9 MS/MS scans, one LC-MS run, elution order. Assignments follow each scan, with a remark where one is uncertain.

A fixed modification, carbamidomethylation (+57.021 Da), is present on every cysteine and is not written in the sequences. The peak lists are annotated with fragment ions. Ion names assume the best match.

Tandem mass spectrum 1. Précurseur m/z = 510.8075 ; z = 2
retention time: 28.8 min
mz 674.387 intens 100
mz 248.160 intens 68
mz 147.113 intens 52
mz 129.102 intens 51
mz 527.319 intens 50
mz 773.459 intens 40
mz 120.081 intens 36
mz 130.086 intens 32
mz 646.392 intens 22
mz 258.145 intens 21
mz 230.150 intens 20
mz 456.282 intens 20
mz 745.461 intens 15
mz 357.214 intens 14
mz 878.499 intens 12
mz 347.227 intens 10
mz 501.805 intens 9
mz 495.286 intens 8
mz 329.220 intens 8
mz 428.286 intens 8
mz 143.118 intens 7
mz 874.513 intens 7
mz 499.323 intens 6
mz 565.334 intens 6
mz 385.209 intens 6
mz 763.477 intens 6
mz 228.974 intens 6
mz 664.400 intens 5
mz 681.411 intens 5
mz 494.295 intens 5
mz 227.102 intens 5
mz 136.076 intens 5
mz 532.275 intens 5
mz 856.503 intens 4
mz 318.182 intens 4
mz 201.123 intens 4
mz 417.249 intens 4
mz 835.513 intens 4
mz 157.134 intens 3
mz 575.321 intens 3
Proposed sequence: unassigned

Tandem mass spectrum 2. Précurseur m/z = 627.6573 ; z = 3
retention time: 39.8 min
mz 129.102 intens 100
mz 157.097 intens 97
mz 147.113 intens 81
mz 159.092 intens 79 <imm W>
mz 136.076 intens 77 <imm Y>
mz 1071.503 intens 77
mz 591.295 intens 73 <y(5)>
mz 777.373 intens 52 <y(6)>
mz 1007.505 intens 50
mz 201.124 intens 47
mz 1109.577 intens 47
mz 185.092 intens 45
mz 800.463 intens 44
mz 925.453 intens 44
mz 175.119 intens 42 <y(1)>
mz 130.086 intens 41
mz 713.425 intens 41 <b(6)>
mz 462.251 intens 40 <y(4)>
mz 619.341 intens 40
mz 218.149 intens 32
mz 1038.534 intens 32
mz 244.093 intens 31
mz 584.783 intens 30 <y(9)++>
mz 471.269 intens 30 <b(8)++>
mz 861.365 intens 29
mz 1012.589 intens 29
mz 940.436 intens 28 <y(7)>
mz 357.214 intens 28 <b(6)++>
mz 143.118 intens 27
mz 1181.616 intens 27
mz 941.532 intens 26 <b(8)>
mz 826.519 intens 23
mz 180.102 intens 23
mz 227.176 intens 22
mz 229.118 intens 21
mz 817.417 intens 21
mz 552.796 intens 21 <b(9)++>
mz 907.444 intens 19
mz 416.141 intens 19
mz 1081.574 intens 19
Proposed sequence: IK[Methyl]K[Methyl]DAEVEYWEVMGR
Confidence: 0.10
Other contenders: IK[Methyl]KD[Methyl]AEVEYWEVMGR 0.05; IKK[Methyl]D[Methyl]AEVEYWEVMGR 0.05
The doubt is over which residue is modified.

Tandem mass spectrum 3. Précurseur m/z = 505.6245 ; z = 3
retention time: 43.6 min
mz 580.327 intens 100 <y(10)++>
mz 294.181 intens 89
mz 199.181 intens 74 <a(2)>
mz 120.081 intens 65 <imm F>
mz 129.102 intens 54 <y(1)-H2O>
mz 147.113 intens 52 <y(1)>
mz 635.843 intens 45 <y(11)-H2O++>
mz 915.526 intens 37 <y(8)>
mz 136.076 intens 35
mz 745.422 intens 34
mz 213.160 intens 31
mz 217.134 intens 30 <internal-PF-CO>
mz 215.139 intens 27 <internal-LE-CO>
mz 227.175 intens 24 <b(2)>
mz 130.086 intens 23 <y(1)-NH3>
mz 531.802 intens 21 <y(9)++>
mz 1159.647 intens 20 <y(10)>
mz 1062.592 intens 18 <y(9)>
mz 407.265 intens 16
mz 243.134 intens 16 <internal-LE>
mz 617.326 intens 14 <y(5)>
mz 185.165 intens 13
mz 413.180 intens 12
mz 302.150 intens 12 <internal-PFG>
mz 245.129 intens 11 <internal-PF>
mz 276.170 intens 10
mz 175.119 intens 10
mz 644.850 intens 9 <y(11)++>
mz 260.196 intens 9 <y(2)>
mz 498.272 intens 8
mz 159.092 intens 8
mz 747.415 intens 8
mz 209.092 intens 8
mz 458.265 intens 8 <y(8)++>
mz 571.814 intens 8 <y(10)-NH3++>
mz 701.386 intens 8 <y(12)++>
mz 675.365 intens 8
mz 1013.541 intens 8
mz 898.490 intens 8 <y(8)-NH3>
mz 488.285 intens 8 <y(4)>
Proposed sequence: ILEPFGVK[Methyl]ENNLK
Confidence: 0.30

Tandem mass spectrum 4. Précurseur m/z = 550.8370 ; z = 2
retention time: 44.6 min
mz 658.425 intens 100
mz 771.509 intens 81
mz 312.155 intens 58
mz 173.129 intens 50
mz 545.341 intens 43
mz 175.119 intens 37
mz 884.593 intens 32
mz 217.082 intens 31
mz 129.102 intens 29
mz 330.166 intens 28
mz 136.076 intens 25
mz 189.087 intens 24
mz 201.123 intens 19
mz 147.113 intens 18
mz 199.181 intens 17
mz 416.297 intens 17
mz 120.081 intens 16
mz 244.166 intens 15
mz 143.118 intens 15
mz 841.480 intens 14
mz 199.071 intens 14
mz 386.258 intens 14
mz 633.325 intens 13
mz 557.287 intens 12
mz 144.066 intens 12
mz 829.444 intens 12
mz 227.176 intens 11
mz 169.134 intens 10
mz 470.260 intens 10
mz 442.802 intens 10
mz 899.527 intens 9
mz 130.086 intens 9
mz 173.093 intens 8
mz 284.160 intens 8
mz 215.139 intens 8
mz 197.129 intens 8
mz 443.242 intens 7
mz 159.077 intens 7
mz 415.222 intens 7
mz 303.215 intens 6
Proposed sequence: unidentified

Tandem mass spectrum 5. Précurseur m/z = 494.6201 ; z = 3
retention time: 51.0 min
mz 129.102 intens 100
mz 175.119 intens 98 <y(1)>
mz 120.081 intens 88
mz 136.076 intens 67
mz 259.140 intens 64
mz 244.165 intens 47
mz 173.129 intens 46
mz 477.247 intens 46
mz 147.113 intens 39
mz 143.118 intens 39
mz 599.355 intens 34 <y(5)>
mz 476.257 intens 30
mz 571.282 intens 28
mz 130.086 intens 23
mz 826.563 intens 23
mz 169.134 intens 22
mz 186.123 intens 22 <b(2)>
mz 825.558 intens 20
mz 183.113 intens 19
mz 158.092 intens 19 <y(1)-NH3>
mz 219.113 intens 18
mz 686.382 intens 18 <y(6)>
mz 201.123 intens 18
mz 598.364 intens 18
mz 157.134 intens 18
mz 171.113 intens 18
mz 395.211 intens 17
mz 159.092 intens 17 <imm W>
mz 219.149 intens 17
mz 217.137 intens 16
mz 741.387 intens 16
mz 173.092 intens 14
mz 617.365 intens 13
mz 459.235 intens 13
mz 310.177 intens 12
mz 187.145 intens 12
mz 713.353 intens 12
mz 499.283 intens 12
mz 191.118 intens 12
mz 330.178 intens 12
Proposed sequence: GKLPTWLSPVQ[Deamidated]VR
Confidence: 0.60

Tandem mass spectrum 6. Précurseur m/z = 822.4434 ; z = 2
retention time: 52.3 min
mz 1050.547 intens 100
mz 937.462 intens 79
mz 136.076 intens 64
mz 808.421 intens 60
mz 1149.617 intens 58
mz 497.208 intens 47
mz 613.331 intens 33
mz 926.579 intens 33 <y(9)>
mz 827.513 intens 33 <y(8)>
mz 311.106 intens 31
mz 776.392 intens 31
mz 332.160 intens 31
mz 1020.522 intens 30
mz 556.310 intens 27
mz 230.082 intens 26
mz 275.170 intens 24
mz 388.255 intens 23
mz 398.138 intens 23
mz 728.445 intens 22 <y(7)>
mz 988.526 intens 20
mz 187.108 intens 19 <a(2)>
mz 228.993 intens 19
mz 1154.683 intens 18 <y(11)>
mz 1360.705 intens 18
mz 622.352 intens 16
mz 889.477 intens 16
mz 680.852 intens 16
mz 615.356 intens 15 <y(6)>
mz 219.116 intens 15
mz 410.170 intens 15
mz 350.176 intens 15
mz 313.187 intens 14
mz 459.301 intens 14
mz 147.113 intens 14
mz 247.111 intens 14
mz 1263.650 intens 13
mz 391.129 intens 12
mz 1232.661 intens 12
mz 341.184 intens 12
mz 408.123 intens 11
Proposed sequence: DVSGMDIVVISAGKPR
Confidence: 0.85
Theoretical neutral mass: 1642.8712 Da; Explained intensity: 13%; Cleavages seen: 5 of 15; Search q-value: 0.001; Peptide ends: one end was not made by the enzyme; Residues the ladder does not order: D1-M5, D6-I7, S11-R16

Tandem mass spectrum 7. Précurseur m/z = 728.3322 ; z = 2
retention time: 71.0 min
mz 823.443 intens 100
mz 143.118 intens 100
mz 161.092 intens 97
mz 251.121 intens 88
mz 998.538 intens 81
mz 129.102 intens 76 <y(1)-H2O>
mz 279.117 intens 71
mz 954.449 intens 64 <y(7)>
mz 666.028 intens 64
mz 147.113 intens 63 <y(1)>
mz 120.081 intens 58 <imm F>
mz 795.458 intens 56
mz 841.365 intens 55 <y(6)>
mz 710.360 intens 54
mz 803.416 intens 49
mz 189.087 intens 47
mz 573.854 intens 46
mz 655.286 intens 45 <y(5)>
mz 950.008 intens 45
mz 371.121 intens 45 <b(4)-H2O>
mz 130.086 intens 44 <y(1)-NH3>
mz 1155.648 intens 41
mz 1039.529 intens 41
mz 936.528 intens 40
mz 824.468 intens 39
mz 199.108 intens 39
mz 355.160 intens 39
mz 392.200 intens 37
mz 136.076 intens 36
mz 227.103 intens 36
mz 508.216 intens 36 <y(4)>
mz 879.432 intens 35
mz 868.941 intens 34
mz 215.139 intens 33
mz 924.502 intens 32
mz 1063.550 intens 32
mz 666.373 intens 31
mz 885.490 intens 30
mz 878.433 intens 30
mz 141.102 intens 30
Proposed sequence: N[Deamidated]DGTILWFCSNK
Confidence: 0.85
Theoretical neutral mass: 1454.6500 Da; Explained intensity: 24%; Cleavages seen: 5 of 11; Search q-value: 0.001; Residues the ladder does not order: N1-I5, C9-N11

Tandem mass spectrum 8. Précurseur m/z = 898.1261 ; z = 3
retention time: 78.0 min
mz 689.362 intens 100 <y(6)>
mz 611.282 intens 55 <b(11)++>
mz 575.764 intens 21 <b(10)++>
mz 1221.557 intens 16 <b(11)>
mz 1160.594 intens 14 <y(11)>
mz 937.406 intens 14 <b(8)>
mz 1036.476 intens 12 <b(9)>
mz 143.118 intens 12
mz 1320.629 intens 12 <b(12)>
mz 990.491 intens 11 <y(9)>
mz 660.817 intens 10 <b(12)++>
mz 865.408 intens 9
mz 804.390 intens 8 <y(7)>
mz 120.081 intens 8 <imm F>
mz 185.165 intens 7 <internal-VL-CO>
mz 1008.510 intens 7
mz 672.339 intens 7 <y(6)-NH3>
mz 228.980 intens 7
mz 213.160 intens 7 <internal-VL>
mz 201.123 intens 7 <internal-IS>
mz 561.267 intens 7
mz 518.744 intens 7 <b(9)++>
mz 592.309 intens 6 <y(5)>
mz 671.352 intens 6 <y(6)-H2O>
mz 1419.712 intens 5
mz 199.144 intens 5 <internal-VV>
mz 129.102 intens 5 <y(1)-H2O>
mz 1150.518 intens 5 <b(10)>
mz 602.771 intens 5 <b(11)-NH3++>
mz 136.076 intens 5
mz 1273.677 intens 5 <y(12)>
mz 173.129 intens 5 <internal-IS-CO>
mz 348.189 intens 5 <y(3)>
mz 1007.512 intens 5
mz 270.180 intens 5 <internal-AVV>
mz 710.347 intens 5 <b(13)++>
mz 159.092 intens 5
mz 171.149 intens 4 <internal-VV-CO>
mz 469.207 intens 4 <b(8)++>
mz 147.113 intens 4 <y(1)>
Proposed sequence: DSMAK[Methyl]FNEVNAVVLGISVDPPFSNK
Confidence: 0.35
Other contenders: D[Methyl]SMAKFNEVNAVVLGISVDPPFSNK 0.20; DSMAK[Methyl]FNEVNAVVIGISVDPPFSNK 0.15; DSMAKFNE[Methyl]VNAVVLGISVDPPFSNK 0.10

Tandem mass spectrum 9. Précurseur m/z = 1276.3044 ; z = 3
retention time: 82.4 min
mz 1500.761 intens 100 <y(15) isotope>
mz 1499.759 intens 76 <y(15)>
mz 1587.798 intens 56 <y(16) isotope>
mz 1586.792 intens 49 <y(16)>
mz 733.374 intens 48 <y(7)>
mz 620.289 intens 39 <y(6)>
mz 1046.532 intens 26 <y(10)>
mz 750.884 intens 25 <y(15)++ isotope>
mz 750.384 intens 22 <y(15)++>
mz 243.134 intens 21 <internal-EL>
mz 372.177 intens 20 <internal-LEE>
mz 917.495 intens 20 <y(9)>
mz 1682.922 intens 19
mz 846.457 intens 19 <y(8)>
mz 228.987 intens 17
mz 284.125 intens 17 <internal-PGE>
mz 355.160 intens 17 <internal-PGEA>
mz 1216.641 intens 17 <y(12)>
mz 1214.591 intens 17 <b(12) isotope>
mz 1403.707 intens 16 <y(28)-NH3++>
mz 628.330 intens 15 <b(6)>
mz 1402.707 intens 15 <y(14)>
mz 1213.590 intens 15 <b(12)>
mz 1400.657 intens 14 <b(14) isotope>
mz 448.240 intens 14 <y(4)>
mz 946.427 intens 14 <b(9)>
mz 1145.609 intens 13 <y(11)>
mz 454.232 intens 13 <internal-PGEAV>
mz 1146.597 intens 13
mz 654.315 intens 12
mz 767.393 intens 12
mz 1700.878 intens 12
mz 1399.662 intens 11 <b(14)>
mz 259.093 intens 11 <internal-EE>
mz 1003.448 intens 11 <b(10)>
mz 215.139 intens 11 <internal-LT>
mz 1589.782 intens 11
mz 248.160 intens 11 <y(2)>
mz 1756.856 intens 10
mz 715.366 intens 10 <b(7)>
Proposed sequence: LDLTGQSCAGPLGELSGVLEEISPGEAVEAILGDEATK with an M+1 precursor
Confidence: 0.90
Theoretical neutral mass: 3824.8877 Da; Explained intensity: 88%; Cleavages seen: 18 of 37; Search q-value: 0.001; Residues the ladder does not order: L1-Q6, C8-A9, P11-L12, G13-E14, L15-I22, G25-E26, G33-D34, E35-A36, T37-K38

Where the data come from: Experimental condition: organism: Metallosphaera javensis; material: whole cells; treatment: none (host monoculture). The protein sample was treated with trypsin for digestion. Measured on Orbitrap Exploris 480 (HCD).